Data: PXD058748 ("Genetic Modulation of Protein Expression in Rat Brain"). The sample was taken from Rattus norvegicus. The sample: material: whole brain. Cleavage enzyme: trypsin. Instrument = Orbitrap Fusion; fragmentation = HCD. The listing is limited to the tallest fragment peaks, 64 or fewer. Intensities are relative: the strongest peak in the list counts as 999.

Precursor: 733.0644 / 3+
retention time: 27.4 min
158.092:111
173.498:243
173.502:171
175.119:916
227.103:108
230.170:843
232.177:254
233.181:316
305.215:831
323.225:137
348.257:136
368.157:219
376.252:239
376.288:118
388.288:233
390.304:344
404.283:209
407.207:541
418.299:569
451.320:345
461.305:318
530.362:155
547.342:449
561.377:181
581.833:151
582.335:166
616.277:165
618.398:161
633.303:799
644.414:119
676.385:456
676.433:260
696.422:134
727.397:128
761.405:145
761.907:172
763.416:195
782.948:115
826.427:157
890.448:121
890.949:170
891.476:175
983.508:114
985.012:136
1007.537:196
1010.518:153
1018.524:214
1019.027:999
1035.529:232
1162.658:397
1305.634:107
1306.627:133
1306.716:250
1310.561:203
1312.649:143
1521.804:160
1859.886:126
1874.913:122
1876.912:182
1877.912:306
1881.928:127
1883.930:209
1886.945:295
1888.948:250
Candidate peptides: {"(+304.21)-LEESQGSPK(+304.21)PETMR": 0.99}
Mods: a TMTpro tag on the N-terminus and a TMTpro tag on K9
Theoretical neutral mass: 2196.1706 Da
Mass error: +0.4 ppm
Intensity explained: 47%
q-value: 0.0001
Species: Rattus norvegicus
Neutral mass: 2196.171 Da
Order not fixed by the main ion series: G6-S7, P8-K9, P10-E11, T12-M13
Assigned peaks: y1-NH3 158.092, y1 175.119, cleaved tag 305.215, a1 390.304, y3 407.207, b1 418.299, b2 547.342, y7^2 581.833, y7^2 13C 582.335, y5-NH3 616.277, y5 633.303, b3 676.385, prec-NH3^3 727.397, y11^2 761.405, y11^2 13C 761.907, b4 763.416, b9^2 782.948, y13^2 890.448, y13^2 13C 890.949, b5 891.476, a7 1007.537, b7 1035.529, y7 1162.658, y9 1306.716, y11 1521.804